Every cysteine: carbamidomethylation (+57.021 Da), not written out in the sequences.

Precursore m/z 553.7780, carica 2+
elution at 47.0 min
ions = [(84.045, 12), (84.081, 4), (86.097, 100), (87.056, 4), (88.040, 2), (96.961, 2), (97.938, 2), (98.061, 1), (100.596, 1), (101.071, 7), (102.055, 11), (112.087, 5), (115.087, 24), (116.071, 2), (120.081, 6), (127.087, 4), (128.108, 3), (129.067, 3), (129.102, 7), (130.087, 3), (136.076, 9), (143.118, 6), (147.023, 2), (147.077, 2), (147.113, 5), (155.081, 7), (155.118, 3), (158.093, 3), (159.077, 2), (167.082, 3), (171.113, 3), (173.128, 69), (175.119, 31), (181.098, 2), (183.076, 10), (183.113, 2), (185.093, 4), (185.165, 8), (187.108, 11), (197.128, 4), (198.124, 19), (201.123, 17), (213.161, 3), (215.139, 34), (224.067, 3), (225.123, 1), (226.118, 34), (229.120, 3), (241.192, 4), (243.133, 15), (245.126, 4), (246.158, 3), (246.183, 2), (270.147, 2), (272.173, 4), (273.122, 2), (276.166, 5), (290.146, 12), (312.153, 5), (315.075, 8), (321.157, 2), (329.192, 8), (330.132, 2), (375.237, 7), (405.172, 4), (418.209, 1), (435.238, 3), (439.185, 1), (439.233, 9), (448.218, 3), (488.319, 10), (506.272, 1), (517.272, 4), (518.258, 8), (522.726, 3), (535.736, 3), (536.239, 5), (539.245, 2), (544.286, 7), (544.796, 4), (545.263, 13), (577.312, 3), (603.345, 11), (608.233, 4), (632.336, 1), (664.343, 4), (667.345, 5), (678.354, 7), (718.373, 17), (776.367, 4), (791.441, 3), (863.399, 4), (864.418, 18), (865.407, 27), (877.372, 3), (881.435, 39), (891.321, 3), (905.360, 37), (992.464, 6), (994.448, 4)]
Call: (+26)-AQYDDIVTR
Estimated confidence: 0.85
Close rivals: other (confidence 0.15)
Calculated mass: 1105.5404 Da | Precursor mass error: +1.0 ppm | Matched intensity: 38% | Bonds covered: 8 of 8 | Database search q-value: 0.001 | Order not fixed by the main ion series: none
Peak assignments: 175.119 y1 +R; 276.166 y2 +T; 375.237 y3 +V; 488.319 y4 +I; 603.345 y5 +D; 718.373 y6 +D; 881.435 y7 +Y; 98.061 b1 +(+26)-A; 226.118 b2 +Q; 158.093 y1-NH3; 992.464 y8-NH3; 198.124 a2; 545.263 precursor-NH3²⁺; 84.045 imm Q-NH3; 86.097 imm L/I; 88.040 imm D; 101.071 imm Q; 112.087 imm R-NH3; 136.076 imm Y

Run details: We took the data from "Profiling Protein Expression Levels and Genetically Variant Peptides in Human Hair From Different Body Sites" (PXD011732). The sample was taken from Homo sapiens. Digestion: trypsin. The fragmentation method was HCD, and the measurements were made on Q Exactive.